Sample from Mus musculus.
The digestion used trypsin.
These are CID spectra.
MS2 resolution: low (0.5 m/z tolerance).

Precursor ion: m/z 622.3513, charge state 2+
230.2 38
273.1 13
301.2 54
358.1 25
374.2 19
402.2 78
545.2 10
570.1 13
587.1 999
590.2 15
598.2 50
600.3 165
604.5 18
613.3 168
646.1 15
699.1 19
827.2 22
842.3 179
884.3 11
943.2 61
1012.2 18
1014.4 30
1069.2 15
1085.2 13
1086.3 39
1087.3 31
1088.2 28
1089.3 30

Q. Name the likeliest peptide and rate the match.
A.
1. [+229.1629]-ATPVTQGQGR (0.99)

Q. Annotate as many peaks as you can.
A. 842.3 y8, 943.2 y9, 301.2 b1, 402.2 b2, 598.2 b4, 827.2 b6, 884.3 b7, 613.3 parent-H2O++

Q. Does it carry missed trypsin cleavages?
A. None were missed.

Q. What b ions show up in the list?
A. b1, b2, b4, b6 and b7.

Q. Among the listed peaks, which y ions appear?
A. y8 and y9.

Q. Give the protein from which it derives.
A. Synapsin-1 (Syn1, O88935), residues 522 to 531.